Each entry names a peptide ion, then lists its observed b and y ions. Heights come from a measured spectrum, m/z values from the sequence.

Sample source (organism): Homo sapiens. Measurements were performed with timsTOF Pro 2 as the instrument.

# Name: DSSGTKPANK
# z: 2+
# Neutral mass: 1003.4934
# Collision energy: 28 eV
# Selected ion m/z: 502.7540
      Peak        m/z          I      label
         1    429.246        798         y4
         2    557.341        625         y5
         3    576.262        262         b6
         4    658.388        833         y6
         5    673.315        661         b7
         6    715.410        899         y7
         7    744.352        839         b8
         8    802.442       1000         y8
         9    858.395        625         b9

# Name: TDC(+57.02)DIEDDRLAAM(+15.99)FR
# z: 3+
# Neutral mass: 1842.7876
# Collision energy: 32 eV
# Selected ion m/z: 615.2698
      Peak        m/z          I      label
         1    217.082         81         b2
         2    235.115         50       y3++
         3    306.152         57       y5++
         4    322.187         41         y2
         5    377.113        167         b3
         6    440.745         96       y7++
         7    469.223        135         y3
         8    492.139        229         b4
         9    498.258        414       y8++
        10    540.260         92         y4
        11    555.772        213       y9++
        12    605.224         89         b5
        13    611.297        278         y5
        14    620.293        437      y10++
        15    652.775         58      b11++
        16    676.835        659      y11++
        17    724.381         76         y6
        18    734.266         59         b6
        19    734.348        843      y12++
        20    814.364       1000      y13++
        21    849.293         57         b7
        22    871.877        621      y14++
        23    880.482         43         y7
        24    964.320         54         b8
        25   1110.536         35         y9

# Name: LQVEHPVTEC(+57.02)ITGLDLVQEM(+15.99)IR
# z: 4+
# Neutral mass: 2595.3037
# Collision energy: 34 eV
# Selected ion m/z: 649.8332
      Peak        m/z          I      label
         1    288.203        672         y2
         2    510.263        956       y8++
         3    564.281        760         y4
         4    597.285        606      b10++
         5    692.340       1000         y5
         6    791.408        333         y6
         7    803.441        596         b7
         8    846.917        612      y14++
         9   1033.531        169         b9

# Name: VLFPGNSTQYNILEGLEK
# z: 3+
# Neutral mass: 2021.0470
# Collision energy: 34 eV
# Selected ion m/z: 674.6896
      Peak        m/z          I      label
         1    213.160        594         b2
         2    276.155        570         y2
         3    360.228        656         b3
         4    446.261        637         y4
         5    457.281        711         b4
         6    458.261        496       y8++
         7    539.793       1000       y9++
         8    575.304        398         y5
         9    628.345        391         b6
        10    654.346        363      y11++
        11    688.388        637         y6
        12    715.377        520         b7
        13    783.394        703      y14++
        14    801.472        375         y7
        15    831.920        480      y15++
        16    905.455        609      y16++
        17    915.515        355         y8
        18    944.484        340         b9
        19   1078.578        328         y9

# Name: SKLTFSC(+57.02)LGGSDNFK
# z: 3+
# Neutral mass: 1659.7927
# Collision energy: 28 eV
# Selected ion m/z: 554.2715
      Peak        m/z          I      label
         1    294.181        238         y2
         2    329.218        204         b3
         3    332.687         79       b6++
         4    408.224        448         y3
         5    412.702        278       b7++
         6    419.209        304       y8++
         7    430.266         23         b4
         8    469.244        618       b8++
         9    497.755        342       b9++
        10    523.251        198         y4
        11    526.266        565      b10++
        12    577.334        444         b5
        13    610.283        115         y5
        14    667.305        306         y6
        15    723.340        302      y13++
        16    724.326       1000         y7
        17    824.397        323         b7
        18    837.410        176         y8
        19    937.481        168         b8
        20    997.441        210         y9

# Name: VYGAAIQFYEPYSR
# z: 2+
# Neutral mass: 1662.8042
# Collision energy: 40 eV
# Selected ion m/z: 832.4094
      Peak        m/z          I      label
         1    263.139        509         b2
         2    320.160       1000         b3
         3    391.198        795         b4
         4    462.235        545         b5
         5    522.267        905         y4
         6    575.319        504         b6
         7    651.310        518         y5
         8    703.377        568         b7
         9    814.373        536         y6
        10    961.441        350         y7
        11   1089.500        805         y8
        12   1142.552        245        b10
        13   1202.584        205         y9
        14   1273.621        350        y10
        15   1401.680        673        y12
        16   1402.668        314        b12

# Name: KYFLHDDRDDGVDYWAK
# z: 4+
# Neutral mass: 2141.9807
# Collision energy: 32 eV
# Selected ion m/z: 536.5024
      Peak        m/z          I      label
         1    404.229        278         y3
         2    439.234        324         b3
         3    538.270       1000       b8++
         4    552.318        351         b4
         5    567.293        377         y4
         6    653.297        460      b10++
         7    670.299        540      y11++
         8    681.807        176      b11++
         9    682.320        513         y5
        10    689.377        331         b5
        11    727.813        526      y12++
        12    731.341        222      b12++
        13    788.855        758      b13++
        14    796.342        526      y13++
        15    838.409        358         y7
        16    852.884        437      y14++
        17   1305.586        351        b10